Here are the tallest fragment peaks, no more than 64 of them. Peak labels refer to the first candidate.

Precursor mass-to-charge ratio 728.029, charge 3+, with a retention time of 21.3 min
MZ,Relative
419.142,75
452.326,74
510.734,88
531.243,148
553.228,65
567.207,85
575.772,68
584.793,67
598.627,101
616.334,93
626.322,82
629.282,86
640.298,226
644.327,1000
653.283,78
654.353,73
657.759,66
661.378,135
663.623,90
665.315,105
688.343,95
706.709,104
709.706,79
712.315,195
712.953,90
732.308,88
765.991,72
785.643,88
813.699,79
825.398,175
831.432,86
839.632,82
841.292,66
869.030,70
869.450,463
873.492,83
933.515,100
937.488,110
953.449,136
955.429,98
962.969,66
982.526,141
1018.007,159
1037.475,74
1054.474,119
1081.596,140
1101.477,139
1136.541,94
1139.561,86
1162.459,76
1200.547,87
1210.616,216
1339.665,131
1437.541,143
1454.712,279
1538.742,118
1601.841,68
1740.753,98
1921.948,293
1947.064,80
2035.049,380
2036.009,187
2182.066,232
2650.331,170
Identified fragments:
m/z 531.243: b_5
m/z 616.334: a_6
m/z 626.322: b_6-H2O
m/z 644.327: b_6
m/z 712.315: y_6
m/z 825.398: y_7
m/z 869.450: b_8
m/z 955.429: y_8-NH3
m/z 982.526: b_9
m/z 1018.007: b_18 2+
m/z 1037.475: y_9-CH4SO
m/z 1081.596: b_10
m/z 1101.477: y_9
m/z 1136.541: y_10-CH4SO
m/z 1200.547: y_10
m/z 1210.616: b_11
m/z 1339.665: b_12-H2O
m/z 1538.742: y_13
m/z 1921.948: b_17
m/z 2035.049: b_18
m/z 2182.066: parent
Best match: REASSLPQLVEM[Oxidation]IADHQIE, secure, 99%
Modified residues: oxidation on M12 | Chemical formula: C92H152N26O33S | Bonds covered: 10 of 18 | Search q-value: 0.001 | Observed mass: 2181.065 Da | Order taken from the database: R1-S5, P7-Q8, A14-Q17

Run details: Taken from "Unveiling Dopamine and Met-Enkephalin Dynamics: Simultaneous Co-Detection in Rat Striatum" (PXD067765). Organism of origin: Rattus norvegicus. Released neuropeptides captured on C18 microbeads placed on striatal slices, eluted and analysed by nanoLC-nanoESI-TIMS-MS/MS on a Bruker timsTOF Pro 2. Recorded for this sample: material: striatal slice releasate; extract: C18 microbead capture. Digestion enzyme: none used. These spectra were measured on timsTOF Pro 2.